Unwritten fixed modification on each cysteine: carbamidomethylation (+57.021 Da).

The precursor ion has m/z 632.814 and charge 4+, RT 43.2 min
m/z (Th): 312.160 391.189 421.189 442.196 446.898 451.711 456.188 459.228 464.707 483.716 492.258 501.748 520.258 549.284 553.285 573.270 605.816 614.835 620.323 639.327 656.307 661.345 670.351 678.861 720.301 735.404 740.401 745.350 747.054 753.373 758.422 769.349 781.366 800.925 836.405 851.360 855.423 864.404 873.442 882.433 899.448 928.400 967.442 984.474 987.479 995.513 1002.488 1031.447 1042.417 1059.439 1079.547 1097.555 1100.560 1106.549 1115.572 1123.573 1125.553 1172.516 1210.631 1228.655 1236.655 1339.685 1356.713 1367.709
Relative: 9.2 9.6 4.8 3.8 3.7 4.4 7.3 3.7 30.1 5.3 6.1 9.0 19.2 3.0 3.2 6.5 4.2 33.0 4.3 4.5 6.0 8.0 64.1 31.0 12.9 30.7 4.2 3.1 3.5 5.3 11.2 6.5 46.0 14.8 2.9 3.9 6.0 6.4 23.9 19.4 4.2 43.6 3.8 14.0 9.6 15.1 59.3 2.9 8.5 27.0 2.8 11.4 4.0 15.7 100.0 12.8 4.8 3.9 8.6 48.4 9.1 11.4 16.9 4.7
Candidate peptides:
1. AHPDVFNM[Oxidation]MLQILEDGRLTD[Dehydrated]SK 50%
2. AHPDVFNM[Oxidation]MLQILEDGRLT[Dehydrated]DSK 20%
3. AHPDVFNM[Oxidation]MLQILEDGRLTDS[Dehydrated]K 10%
The peaks do not settle the modification site.
Fragment assignments for the first candidate: 758.422 is y7, 873.442 is y8 +D, 1002.488 is y9 +E, 501.748 is y9++, 1115.572 is y10 +L, 1228.655 is y11 +I, 614.835 is y11++, 1356.713 is y12 +Q, 678.861 is y12++, 735.404 is y13++ +L, 800.925 is y14++ +M, 421.189 is b4, 520.258 is b5 +V, 781.366 is b7 +FN, 391.189 is b7++, 928.400 is b8 +M[Oxidation], 464.707 is b8++, 1059.439 is b9 +M, 1172.516 is b10 +L, 740.401 is y7-H2O, 855.423 is y8-H2O, 984.474 is y9-H2O, 1097.555 is y10-H2O, 549.284 is y10-H2O++, 1210.631 is y11-H2O, 1339.685 is y12-NH3, 670.351 is y12-NH3++, 864.404 is b8-CH4SO, 456.188 is b8-NH3++, 1042.417 is b9-NH3, 492.258 is a5, 753.373 is a7, 1031.447 is a9, 459.228 is PDVF internal, 573.270 is PDVFN internal, 720.301 is PDVFNM[Oxidation] internal

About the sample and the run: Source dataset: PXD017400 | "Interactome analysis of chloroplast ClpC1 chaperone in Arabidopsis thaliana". Species of origin: Arabidopsis thaliana. Experimental condition: material: rosette leaf, StrepTactin affinity eluate. The digest was prepared with trypsin. Note that the instrument was Q Exactive.